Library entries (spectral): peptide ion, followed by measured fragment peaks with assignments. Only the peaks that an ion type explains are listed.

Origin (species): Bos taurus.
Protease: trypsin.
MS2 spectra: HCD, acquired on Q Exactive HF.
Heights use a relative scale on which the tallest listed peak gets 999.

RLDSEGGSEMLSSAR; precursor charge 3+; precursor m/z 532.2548
112.086|52 imm R-NH3
157.108|36 y1-H2O
158.093|134 y1-NH3
175.119|999 y1
229.130|642 y2-NH3
246.158|61 y2
358.177|146 b7^2
420.222|144 y4
601.299|32 b5
658.314|37 b6
664.338|80 y6
931.412|105 b9
Posterior probability: 99%

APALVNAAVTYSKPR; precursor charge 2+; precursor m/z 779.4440
141.102|115 a2
157.133|135 internal AL-CO
169.097|327 b2
173.127|48 internal VT-CO
175.118|192 y1
185.128|103 internal AL
201.124|45 internal VT
240.134|450 b3
242.150|140 internal AAV
272.172|104 y2
282.181|216 internal PAL
325.223|230 a4
353.216|276 b4
381.249|105 internal PALV
424.293|122 a5
452.288|125 b5
487.295|57 y4
549.297|55 b6-NH3
637.365|57 b7
650.361|66 y5
743.921|89 y14^2
751.409|243 y6
850.477|247 y7
921.513|402 y8
992.549|318 y9
1089.567|88 y10-NH3
1106.591|999 y10
1188.643|50 y11-NH3
1205.662|586 y11
1318.747|152 y12
1389.779|165 y13
Posterior probability: 99%